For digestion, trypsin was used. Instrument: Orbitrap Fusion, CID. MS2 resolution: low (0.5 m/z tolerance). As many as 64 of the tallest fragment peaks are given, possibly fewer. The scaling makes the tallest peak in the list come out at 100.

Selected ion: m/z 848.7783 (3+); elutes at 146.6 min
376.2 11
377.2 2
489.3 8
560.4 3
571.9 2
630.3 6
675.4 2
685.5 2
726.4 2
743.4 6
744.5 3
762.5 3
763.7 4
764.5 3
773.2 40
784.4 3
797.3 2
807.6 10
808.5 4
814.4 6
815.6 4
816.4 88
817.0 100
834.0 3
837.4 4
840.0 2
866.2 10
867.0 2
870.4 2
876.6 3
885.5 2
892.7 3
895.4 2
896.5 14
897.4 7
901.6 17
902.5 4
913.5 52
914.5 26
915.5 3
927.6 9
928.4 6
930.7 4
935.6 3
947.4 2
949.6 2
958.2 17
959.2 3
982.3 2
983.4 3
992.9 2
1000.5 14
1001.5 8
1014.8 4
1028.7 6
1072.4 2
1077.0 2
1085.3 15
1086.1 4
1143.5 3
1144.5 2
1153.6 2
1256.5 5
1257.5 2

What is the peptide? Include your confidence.
ENC[Carbamidomethyl]LILAVSPANSDLANSDALK[TMT6plex], 0.99

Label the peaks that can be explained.
376.2 is y1, 377.2 is y1 M+1, 489.3 is y2, 560.4 is y3, 630.3 is b5, 675.4 is y4, 685.5 is b13²⁺, 726.4 is b6-NH3, 743.4 is b6, 762.5 is y5, 773.2 is y13²⁺, 807.6 is y14-H2O²⁺, 814.4 is b7, 816.4 is y14²⁺, 866.2 is y15²⁺, 876.6 is y6, 896.5 is b8-NH3, 897.4 is b8-NH3 M+1, 901.6 is y16²⁺, 913.5 is b8, 914.5 is b8 M+1, 935.6 is b18²⁺, 958.2 is y17²⁺, 983.4 is b9-NH3, 1000.5 is b9, 1001.5 is b9 M+1, 1085.3 is b21²⁺

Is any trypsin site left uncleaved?
None present.

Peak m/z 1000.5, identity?
At m/z 1000.5 the ion is b9, which denotes the first 9 residues (ENCLILAVS), charge 1+.

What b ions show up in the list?
b5, b6, b7, b8, b9, b13, b18 and b21.

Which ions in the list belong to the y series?
y1, y2, y3, y4, y5, y6, y13, y14, y15, y16 and y17.